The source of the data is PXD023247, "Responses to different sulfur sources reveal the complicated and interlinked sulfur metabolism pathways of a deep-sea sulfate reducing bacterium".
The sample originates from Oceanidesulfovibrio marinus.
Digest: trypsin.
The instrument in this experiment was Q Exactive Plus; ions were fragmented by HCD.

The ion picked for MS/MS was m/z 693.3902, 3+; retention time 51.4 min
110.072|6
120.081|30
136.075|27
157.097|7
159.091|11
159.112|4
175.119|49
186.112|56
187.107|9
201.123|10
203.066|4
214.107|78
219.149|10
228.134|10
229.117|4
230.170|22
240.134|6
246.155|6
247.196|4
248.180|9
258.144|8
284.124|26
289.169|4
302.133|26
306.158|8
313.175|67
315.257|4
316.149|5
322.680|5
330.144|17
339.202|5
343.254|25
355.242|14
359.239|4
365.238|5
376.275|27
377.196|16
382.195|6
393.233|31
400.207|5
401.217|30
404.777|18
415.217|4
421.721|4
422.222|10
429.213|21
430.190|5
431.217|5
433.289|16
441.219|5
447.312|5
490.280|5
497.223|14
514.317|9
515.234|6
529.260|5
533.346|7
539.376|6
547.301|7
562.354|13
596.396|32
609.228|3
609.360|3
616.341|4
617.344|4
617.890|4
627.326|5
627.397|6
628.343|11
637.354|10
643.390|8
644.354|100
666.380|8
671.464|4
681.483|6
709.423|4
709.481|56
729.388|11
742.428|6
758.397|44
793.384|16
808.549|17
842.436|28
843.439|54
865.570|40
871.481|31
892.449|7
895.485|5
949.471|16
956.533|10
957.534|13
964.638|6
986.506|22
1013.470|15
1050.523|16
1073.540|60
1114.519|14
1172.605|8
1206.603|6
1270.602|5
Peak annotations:
- y1 +R, 175.119
- y2 +A, 246.155
- y3 +L, 359.239
- y7, 793.384
- y9 +GY, 1013.470
- y10 +T, 1114.519
- y12 +GV, 1270.602
- b1 +(tmt)-I, 343.254
- b3 +PV, 539.376
- b4 +G, 596.396
- b5 +L, 709.481
- b6 +V, 808.549
- b7 +G, 865.570
- b8 +V, 964.638
- y6-CH4SO, 628.343
- y7-CH4SO, 729.388
- y8-CH4SO, 892.449
- y9-CH4SO, 949.471
- y10-CH4SO, 1050.523
- y12-CH4SO, 1206.603
- a1, 315.257
- a5, 681.483
- internal GVT-H2O, 240.134
- internal GVT, 258.144
- immonium Y, 136.075
- whole tag, 230.170
Likeliest peptide: (tmt)-IPVGLVGVTGYTGM(ox)ELAR
Confidence: secure
Molecular formula: C90[13C]4H157N22[15N]O27S | Theoretical neutral mass: 2077.1445 Da | Intensity explained: 27% | Backbone bonds with an ion: 12 of 17 | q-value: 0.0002 | Protein: N-acetyl-gamma-glutamyl-phosphate reductase (argC, A0A6P1ZKI7) | Species: Oceanidesulfovibrio marinus | Neutral mass: 2077.149 Da | Order taken from the database: P2-V3, G10-Y11, T12-E15